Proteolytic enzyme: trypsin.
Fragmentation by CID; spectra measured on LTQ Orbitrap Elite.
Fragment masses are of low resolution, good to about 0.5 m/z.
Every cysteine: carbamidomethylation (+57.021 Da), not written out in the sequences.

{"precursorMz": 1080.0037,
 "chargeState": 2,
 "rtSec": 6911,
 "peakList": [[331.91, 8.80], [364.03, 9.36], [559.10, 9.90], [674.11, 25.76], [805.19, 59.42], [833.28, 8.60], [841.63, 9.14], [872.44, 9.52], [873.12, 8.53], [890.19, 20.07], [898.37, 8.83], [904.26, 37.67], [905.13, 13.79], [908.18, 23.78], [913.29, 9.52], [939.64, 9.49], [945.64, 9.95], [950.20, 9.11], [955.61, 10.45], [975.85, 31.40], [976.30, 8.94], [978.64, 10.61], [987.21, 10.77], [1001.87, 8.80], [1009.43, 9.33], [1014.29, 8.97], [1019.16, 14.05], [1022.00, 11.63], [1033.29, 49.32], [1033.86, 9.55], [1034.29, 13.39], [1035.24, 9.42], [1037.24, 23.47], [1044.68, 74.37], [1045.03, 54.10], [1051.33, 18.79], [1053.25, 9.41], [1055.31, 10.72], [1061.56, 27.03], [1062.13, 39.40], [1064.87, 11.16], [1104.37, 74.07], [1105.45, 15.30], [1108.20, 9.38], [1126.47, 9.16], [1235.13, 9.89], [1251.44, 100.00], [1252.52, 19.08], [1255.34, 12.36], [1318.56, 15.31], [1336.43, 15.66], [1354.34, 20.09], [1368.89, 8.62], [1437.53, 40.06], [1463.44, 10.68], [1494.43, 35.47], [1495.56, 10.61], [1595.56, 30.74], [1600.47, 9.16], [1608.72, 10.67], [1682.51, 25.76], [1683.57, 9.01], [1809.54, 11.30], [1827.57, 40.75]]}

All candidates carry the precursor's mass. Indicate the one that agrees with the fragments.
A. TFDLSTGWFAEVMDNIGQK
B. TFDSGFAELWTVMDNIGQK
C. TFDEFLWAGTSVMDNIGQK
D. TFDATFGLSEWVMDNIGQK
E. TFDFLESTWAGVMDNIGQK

Answer: A (TFDLSTGWFAEVMDNIGQK).

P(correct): 0.99
What each peak is: y11 = 1251.44, y10 = 1104.37, y7 = 805.19, y9 = 1033.29, b16 = 1827.57, y12 = 1437.53, y8 = 904.26, y13 = 1494.43, y14 = 1595.56, y6 = 674.11, y15 = 1682.51, b8 = 908.18, b9-18 = 1037.24, b12 = 1354.34, b8-18 = 890.19, y11 isotope = 1252.52, b12-18 = 1336.43, y10 isotope = 1105.45, y8 isotope = 905.13, b11 = 1255.34, b16-18 = 1809.54, b9 = 1055.31, y13 isotope = 1495.56, y5 = 559.10, b3 = 364.03, b10 = 1126.47, b14 = 1600.47, y15^2 = 841.63, y15 isotope = 1683.57, y16^2 = 898.37, y3 = 331.91